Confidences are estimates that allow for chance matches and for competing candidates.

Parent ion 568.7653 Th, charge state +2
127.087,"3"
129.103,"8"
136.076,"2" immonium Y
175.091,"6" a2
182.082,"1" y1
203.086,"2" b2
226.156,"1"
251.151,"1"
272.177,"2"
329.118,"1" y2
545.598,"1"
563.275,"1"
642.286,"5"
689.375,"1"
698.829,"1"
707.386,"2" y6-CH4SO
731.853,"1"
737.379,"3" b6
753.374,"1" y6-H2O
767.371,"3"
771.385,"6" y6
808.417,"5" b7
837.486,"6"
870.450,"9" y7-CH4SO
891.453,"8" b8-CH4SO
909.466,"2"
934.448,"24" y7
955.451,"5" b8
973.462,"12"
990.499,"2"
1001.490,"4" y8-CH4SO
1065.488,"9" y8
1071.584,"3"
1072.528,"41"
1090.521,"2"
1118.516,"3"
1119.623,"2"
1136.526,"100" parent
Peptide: AMYSRKAM[Oxidation]Y - firm
Calculated monoisotopic mass: 1135.5154 Da | Bond coverage: 6 of 8 | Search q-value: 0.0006 | Protein: Large ribosomal subunit protein eL6 (RPL6, Q02878) | Protein positions: 61-69 | Protein's organism: Homo sapiens | Order taken from the database: S4-K6

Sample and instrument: Sample source (organism): Homo sapiens. Immunopeptidomics of the human ECN90 beta-cell line, resting or exposed to interferon-alpha, to see how the cytokine changes the HLA class I peptide repertoire. Only interferon-alpha-treated runs are present in this subset, with biological replicates split into odd and even HPLC fractions. Peptides analyzed as is, no protease digest. The experiment used Q Exactive HF as its mass spectrometer.